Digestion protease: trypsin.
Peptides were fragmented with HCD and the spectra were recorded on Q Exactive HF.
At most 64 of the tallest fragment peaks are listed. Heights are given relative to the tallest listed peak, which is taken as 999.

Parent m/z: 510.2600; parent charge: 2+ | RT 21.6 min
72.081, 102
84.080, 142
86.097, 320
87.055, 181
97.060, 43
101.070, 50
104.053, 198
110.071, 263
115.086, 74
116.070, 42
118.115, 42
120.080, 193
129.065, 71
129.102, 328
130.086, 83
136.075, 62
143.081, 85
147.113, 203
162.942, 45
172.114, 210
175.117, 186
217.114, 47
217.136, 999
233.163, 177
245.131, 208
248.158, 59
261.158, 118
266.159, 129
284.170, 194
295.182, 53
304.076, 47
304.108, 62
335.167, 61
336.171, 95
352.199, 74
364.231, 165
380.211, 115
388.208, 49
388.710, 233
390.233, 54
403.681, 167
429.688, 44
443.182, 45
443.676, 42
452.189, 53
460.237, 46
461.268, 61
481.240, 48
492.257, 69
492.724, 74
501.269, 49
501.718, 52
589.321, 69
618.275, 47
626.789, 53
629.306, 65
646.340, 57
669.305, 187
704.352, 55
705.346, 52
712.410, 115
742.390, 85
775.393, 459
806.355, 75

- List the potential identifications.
  MIADQAAATK
Probability correct: 90%

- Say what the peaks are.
  84.080: imm K-NH3, 86.097: imm L/I, 101.070: imm Q, 104.053: imm M, 129.102: y1-H2O, 130.086: y1-NH3, 147.113: y1, 217.136: a2, 245.131: b2, 248.158: y2, 388.208: y8++, 390.233: y4, 461.268: y5, 589.321: y6, 704.352: y7, 775.393: y8

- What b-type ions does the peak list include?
  b2.